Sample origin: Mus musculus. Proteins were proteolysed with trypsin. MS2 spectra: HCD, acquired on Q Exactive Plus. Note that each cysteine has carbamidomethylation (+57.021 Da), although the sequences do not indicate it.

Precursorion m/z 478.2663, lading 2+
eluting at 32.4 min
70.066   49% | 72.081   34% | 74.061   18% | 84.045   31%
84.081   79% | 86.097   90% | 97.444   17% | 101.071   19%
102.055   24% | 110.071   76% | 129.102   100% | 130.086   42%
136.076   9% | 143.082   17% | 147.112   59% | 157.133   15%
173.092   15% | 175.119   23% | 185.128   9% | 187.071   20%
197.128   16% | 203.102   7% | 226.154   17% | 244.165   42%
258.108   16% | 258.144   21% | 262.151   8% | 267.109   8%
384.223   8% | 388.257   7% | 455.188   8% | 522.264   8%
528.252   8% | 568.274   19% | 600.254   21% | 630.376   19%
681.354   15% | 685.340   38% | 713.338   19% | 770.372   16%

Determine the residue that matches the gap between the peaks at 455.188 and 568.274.
Gap of 113.086 observed, consistent with residue mass 113.084 for leucine or isoleucine (L/I).

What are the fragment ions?
74.061  immonium T
84.045  immonium E-H2O
84.081  immonium K-NH3
86.097  immonium L/I
101.071  immonium Q
102.055  immonium E
110.071  immonium H
129.102  y1-H2O
130.086  y1-NH3
147.112  y1
258.144  y2-NH3
384.223  y6(2+)
388.257  y3
455.188  b4
568.274  b5
630.376  y5
681.354  b6

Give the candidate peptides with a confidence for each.
STHEILQK
Certainty: 0.99

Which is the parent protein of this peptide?
Phosphorylase b kinase regulatory subunit beta (Phkb, Q7TSH2), residues 715 to 722.

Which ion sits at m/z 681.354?
The ion at m/z 681.354 is b6, corresponding to the first 6 residues (STHEIL), charge 1+.

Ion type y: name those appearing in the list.
y1, y3, y5 and y6.